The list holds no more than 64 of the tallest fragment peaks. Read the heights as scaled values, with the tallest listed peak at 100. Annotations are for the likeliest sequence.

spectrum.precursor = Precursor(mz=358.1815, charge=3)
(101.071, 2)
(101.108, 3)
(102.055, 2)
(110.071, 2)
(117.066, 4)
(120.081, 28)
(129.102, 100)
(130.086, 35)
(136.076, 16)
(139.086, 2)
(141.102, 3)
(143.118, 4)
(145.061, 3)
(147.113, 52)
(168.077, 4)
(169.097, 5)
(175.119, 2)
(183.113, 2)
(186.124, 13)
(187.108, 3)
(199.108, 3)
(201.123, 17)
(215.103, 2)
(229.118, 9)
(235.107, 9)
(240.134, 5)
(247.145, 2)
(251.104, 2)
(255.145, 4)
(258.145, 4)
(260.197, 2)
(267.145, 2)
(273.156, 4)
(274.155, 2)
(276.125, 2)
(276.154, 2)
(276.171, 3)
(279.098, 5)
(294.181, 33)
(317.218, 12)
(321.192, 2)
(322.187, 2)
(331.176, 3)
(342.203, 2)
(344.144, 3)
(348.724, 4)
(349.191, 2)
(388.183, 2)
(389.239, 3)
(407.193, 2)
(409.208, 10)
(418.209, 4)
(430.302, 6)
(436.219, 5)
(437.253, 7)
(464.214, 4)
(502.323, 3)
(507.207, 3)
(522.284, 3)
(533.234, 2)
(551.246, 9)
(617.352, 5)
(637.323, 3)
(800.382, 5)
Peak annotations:
147.113: y1+
294.181: y2+
409.208: y3+
637.323: y5+
800.382: y6+
145.061: b2+
273.156: b3+
436.219: b4+
551.246: b5+
276.125: b5++
129.102: y1-H2O+
130.086: y1-NH3+
276.171: y2-H2O+
255.145: b3-H2O+
418.209: b4-H2O+
533.234: b5-H2O+
117.066: a2+
186.124: internal-GK
201.123: internal-DL-CO
229.118: internal-DL
251.104: internal-YD-CO
279.098: internal-YD
344.144: internal-DLD
407.193: internal-KYD
464.214: internal-GKYD
507.207: internal-YDLD
101.108: immonium K
120.081: immonium F
136.076: immonium Y
ID: SGKYDLDFK
Confidence: confident
PTMs: none
Calculated mass: 1071.5237 Da
Cleavages seen: 7 of 8
Protein: Alpha-enolase (Eno1, P17182)
Position in protein: 254-262
Residues the ladder does not order: S1-G2

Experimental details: The biological source of the sample is Mus musculus. Hippocampi homogenised in 25 mM ammonium bicarbonate, digested in-solution with trypsin, and analysed by label-free LC-MS/MS on a Q Exactive. Sample conditions: strain: C57BL/6J; material: hippocampus; time: 7 days after status epilepticus induction. Digestion protease: trypsin. The peptides were measured on Q Exactive.